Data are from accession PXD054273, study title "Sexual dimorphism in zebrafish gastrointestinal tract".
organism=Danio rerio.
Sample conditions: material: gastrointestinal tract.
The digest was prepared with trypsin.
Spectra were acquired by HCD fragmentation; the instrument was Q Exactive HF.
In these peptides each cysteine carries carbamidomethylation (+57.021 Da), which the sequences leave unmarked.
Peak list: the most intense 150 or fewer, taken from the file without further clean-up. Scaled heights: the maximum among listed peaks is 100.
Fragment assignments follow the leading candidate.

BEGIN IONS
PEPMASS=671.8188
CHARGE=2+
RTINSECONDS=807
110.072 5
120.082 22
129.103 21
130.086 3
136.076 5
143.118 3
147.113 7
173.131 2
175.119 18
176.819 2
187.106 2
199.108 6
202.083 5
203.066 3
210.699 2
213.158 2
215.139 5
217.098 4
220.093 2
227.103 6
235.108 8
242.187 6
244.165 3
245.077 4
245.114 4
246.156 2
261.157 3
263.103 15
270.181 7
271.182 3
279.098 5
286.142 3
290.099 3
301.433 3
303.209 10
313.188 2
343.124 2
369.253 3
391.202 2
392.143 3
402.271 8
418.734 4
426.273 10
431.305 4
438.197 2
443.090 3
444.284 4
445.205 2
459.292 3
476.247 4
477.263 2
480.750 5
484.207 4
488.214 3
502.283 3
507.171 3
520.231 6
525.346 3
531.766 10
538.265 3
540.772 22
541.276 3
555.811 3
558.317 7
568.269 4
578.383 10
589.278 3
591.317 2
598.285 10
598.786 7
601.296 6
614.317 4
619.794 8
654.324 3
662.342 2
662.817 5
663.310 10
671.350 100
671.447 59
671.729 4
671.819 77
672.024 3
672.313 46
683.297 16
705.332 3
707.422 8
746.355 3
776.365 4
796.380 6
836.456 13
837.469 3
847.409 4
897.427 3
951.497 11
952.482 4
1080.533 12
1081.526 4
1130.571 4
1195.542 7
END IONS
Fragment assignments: 175.119 = y1+ | 303.209 = y2+ | 431.305 = y3+ | 578.383 = y4+ | 707.422 = y5+ | 836.456 = y6+ | 418.734 = y6++ | 951.497 = y7+ | 476.247 = y7++ | 1080.533 = y8+ | 540.772 = y8++ | 1195.542 = y9+ | 598.285 = y9++ | 263.103 = b2+ | 392.143 = b3+ | 507.171 = b4+ | 531.766 = y8-H2O++ | 589.278 = y9-H2O++ | 235.108 = a2+ | 662.817 = precursor-H2O++ | 663.310 = precursor-NH3++ | 671.819 = precursor++ | 245.077 = int(DE) | 120.082 = immonium F | 541.276 = y8++ isotope | 598.786 = y9++ isotope
Proposed sequence: FDEDEEFKKR (prob. 0.99)
Explained intensity: 38%; Taxon: Danio rerio